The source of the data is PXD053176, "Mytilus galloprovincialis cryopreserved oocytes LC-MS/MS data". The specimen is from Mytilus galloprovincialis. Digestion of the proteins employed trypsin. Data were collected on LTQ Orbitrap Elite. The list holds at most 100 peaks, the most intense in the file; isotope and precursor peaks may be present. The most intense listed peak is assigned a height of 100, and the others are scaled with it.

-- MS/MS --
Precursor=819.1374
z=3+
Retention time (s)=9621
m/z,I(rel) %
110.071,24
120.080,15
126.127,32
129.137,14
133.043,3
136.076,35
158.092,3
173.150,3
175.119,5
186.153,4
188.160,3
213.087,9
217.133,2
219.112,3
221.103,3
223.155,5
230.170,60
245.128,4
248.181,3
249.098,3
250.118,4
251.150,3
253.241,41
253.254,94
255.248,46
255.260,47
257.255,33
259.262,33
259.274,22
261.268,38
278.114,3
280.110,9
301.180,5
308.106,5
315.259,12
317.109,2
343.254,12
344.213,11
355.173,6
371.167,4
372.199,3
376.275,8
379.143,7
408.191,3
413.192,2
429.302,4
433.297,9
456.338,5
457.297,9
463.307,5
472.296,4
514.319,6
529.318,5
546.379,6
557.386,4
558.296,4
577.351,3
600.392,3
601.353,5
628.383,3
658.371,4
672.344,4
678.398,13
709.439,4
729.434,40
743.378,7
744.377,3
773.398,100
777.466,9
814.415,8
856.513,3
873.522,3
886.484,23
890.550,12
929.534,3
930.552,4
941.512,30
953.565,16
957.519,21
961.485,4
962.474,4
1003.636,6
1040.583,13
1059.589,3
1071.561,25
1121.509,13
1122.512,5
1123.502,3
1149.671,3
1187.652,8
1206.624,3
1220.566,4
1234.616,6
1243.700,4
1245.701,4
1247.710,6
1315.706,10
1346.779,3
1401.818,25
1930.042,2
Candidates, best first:
* (tmt)-LLTGDPDVFQHILVTNSK(tmt) (confidence 99%)
Modifications: a TMT 6/10/11-plex tag on the N-terminus and a TMT 6/10/11-plex tag on K18
Precursor error: +0.6 ppm
Matched intensity: 28%
Cleavages seen: 15 of 17
From protein: Cytochrome P450 (MGAL_10B014546, A0A8B6EXS0)
Location: 86-103
Organism: Mytilus galloprovincialis
Measured neutral mass: 2454.390 Da
Residues the ladder does not order: G4-D5, P6-D7
Fragment ions: 376.275 = y1, 463.307 = y2, 577.351 = y3, 678.398 = y4, 777.466 = y5, 890.550 = y6, 1003.636 = y7, 343.254 = b1, 456.338 = b2, 557.386 = b3, 729.434 = b5, 941.512 = b7, 1040.583 = b8, 1187.652 = b9, 1315.706 = b10, 223.155 = y2-H2O²⁺, 873.522 = y6-NH3, 315.259 = a1, 413.192 = internal-FQH, 110.071 = Imm-H, 120.080 = Imm-F, 230.170 = cleaved tag, 126.127 = tag reporter, 129.137 = tag reporter
Likely also present: (tmt)-IEGVTSLK(tmt)DVPFYLGK(tmt), charge 3, m/z 818.49; its peaks: 433.297 = y2, 472.296 = b2, 529.318 = b3, 546.379 = y3, 628.383 = b4, 709.439 = y4, 856.513 = y5, 953.565 = y6